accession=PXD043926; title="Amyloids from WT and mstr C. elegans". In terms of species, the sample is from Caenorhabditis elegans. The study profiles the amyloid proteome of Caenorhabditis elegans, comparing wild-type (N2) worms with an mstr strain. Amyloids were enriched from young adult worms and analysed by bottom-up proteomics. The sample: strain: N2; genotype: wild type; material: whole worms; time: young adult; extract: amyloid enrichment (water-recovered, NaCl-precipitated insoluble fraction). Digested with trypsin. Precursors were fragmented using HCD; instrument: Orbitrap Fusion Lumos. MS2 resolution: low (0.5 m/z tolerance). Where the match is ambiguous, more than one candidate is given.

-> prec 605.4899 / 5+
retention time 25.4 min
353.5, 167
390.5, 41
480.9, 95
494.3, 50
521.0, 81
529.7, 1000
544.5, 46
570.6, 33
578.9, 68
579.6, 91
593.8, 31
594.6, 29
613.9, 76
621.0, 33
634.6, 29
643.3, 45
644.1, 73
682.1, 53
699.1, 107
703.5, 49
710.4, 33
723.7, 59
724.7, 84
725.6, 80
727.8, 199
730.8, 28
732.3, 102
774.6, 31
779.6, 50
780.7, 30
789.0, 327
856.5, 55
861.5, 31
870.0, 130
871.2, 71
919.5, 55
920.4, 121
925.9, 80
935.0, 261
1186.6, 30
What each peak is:
| m/z | ion |
|---|---|
| 494.3 | y3 |
| 480.9 | y7^2 |
| 529.7 | y8^2 |
| 578.9 | y9^2 |
| 643.3 | y10^2 |
| 919.5 | y14^2 |
| 1186.6 | b10 |
| 593.8 | b10^2 |
| 870.0 | b14^2 |
| 920.4 | a8 |
| 925.9 | b15-NH3^2 or b15-H2O^2 |
Match: VDSYVRDIHTPYEYEVPSTYDRYR (confidence 90%)
Mods: none | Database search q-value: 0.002 | From protein: Aggrecan core protein (CELE_T23E7.2, H2KZS2) | Protein positions: 800-823 | Taxon: Caenorhabditis elegans | Order not fixed by the main ion series: V1-T10, P11-Y14, S18-D21, R22-R24